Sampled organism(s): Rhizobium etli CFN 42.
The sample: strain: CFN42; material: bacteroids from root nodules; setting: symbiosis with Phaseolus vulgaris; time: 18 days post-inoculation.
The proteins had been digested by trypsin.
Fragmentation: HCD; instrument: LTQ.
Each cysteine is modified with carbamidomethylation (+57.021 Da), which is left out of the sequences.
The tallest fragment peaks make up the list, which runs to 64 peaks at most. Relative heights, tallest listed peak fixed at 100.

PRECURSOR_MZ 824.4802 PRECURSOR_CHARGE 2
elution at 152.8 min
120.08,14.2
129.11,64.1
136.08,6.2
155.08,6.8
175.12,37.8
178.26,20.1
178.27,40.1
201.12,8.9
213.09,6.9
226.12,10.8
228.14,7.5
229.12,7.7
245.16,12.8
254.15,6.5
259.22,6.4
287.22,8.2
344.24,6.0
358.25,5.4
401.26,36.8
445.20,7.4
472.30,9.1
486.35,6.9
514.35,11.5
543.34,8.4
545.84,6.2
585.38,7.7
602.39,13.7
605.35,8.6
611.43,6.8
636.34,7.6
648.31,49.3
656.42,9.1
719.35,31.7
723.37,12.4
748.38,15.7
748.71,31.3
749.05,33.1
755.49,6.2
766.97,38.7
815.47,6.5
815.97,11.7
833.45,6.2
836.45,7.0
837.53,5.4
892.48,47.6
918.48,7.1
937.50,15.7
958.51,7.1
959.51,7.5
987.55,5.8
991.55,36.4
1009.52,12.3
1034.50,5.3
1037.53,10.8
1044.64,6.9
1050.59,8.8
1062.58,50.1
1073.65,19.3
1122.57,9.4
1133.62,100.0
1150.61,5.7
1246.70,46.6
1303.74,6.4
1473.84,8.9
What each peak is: y1 = 175.12 | a2 = 201.12 | b2 = 229.12 | b4 = 445.20 | y9^2 = 545.84 | y10^2 = 602.39 | y5 = 611.43 | y13^2 = 766.97 | p-18^2 = 815.47 | p-17^2 = 815.97 | y7 = 837.53 | b9 = 1037.53 | y9-17 = 1073.65 | b10 = 1150.61 | b13 = 1473.84
Top candidate: DISEIPRPELPLLR
Assignment confidence: firm, 99%
Modifications: none
Precursor error: +6.2 ppm
Bond coverage: 8 of 13
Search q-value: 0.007
Source protein: Cell division ATP-binding protein FtsE (ftsE, Q2K3N6)
Location: 82-95
Neutral mass: 1646.946 Da
Stretches of unproven order: S3-E4, P6-R7, P8-E9, P11-L13